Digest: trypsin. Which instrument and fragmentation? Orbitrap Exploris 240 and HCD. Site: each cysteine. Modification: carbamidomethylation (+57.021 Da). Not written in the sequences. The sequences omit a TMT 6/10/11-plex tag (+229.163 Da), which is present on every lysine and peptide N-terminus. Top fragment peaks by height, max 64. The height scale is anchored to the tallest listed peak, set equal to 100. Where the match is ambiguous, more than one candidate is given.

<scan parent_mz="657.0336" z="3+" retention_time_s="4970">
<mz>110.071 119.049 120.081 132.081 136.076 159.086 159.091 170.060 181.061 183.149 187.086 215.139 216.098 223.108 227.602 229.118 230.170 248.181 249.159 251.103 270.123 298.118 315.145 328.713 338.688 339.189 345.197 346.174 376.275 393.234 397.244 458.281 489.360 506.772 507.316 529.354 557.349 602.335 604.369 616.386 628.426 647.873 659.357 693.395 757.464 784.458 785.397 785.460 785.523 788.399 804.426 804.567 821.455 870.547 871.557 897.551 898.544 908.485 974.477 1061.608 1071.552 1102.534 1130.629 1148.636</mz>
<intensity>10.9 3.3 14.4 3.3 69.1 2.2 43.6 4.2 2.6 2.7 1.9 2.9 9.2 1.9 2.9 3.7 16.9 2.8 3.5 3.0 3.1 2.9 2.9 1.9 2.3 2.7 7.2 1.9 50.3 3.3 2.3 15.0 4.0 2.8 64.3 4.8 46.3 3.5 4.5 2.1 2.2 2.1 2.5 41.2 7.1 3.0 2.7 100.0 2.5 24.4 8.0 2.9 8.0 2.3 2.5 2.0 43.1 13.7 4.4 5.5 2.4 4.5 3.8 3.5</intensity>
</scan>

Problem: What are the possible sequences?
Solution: DLVVELYSQWMK
Assignment confidence: very strong, 99%

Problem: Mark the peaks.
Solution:
376.275 y1
507.316 y2
693.395 y3
821.455 y4
908.485 y5
1071.552 y6
345.197 b1
458.281 b2
557.349 b3
785.460 b5
898.544 b6
1061.608 b7
1148.636 b8
338.688 y3-NH3 2+
804.426 y4-NH3
1130.629 b8-H2O
529.354 a3
757.464 a5
870.547 a6
216.098 internal SQ
223.108 internal YS-CO
229.118 internal VE
251.103 internal YS
315.145 internal QW
136.076 immonium Y
159.091 immonium W
230.170 whole tag
871.557 a6 13C

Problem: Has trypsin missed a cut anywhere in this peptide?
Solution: Count: 0.

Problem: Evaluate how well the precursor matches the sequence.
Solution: m/z (calc) = 657.0338; error = -0.3 ppm.

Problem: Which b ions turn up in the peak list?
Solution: b1, b2, b3, b5, b6, b7 and b8.

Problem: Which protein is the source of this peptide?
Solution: Aminopeptidase N (Anpep, P97449), residues 769 to 780.